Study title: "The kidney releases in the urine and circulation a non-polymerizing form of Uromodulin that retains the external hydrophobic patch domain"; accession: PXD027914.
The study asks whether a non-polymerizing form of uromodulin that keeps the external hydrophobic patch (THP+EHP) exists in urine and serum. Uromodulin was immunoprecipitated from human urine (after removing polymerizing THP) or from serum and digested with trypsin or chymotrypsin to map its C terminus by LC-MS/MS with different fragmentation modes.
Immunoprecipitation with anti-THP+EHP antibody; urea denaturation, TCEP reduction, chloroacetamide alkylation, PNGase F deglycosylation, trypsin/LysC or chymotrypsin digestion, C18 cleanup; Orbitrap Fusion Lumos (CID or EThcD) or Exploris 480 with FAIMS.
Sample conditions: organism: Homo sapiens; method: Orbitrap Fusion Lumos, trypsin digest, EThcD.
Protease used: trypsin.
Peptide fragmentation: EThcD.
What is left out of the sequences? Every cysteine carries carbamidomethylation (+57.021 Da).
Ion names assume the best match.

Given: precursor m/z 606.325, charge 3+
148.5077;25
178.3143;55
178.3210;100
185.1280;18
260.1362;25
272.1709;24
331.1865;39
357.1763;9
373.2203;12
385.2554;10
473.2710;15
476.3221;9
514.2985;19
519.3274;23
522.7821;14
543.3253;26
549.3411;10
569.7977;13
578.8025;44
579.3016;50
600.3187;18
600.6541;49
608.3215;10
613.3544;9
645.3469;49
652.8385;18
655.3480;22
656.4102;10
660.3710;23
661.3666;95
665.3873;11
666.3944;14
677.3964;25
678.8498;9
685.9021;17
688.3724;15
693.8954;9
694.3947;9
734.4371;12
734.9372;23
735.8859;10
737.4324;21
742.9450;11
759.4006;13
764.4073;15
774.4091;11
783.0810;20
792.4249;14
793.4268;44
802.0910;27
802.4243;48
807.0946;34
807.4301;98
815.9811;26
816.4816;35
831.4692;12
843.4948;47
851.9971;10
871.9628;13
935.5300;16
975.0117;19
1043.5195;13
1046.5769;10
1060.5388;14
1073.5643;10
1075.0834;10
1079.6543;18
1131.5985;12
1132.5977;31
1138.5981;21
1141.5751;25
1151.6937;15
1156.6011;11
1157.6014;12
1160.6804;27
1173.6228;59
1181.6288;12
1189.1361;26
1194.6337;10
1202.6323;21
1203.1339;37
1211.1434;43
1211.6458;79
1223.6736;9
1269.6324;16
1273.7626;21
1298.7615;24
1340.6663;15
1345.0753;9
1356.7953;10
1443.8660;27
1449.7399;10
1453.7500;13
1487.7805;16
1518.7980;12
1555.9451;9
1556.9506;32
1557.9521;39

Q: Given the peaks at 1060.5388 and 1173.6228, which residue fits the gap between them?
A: Observed 113.0840, residue mass 113.0841, matched to leucine or isoleucine (L/I).

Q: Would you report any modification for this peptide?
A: No, none to report.

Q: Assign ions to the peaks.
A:
272.1709: y_2
331.1865: y_5^2
385.2554: y_3
514.2985: y_4
549.3411: c_5
579.3016: y_10^2
600.3187: prec-H2O^3
600.6541: prec-NH3^3
645.3469: z_5
660.3710: b_6
661.3666: y_5
677.3964: c_6
678.8498: y_12^2
774.4091: b_7
831.4692: y_7
1043.5195: b_10
1060.5388: c_10
1138.5981: b_11-H2O
1141.5751: z_10
1156.6011: b_11
1157.6014: y_10
1173.6228: c_11
1269.6324: z_11
1340.6663: z_12
1449.7399: c_13
1453.7500: z_13

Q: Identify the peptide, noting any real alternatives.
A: FTVLAQNPDGIFEIPR, 99%

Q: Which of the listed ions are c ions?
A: c5, c6, c10, c11 and c13.

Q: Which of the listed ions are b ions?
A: b6, b7, b10 and b11.